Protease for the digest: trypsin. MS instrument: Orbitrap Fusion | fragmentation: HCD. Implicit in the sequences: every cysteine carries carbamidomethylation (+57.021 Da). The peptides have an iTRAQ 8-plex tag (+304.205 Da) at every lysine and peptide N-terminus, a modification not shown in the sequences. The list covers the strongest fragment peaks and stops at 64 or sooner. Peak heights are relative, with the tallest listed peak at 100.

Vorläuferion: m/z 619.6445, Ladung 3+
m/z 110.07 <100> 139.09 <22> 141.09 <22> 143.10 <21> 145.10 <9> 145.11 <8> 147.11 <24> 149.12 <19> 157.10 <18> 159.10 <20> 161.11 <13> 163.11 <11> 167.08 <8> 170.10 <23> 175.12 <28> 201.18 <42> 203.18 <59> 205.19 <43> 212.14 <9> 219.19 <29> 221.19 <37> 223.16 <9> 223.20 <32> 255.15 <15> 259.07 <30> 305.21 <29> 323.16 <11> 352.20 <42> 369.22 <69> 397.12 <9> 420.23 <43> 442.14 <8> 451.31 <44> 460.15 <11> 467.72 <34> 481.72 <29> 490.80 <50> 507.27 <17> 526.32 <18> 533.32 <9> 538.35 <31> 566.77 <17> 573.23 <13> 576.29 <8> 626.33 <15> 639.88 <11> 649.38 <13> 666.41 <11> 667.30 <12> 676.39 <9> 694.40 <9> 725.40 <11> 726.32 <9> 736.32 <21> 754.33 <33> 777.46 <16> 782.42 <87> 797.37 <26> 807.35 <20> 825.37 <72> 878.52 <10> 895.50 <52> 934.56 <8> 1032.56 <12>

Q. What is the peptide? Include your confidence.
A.
- DSCSAHLGVQEPPR (0.99)

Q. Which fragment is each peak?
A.
110.07	Imm-H
157.10	int GV
175.12	y1
255.15	y2-NH3
352.20	y3-NH3
369.22	y3
420.23	b1
481.72	b6(2+)
507.27	b2
566.77	b8(2+)
626.33	y5
667.30	b3
725.40	y6
736.32	b4-H2O
754.33	b4
782.42	y7
797.37	a5
807.35	b5-H2O
825.37	b5
895.50	y8
1032.56	y9

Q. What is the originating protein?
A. Titin (A0A480SN35), residues 2760 to 2773 (shared; other genes: 1).

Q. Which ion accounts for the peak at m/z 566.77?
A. Peak m/z 566.77 -> b8(2+): the first 8 residues (DSCSAHLG), charge 2+.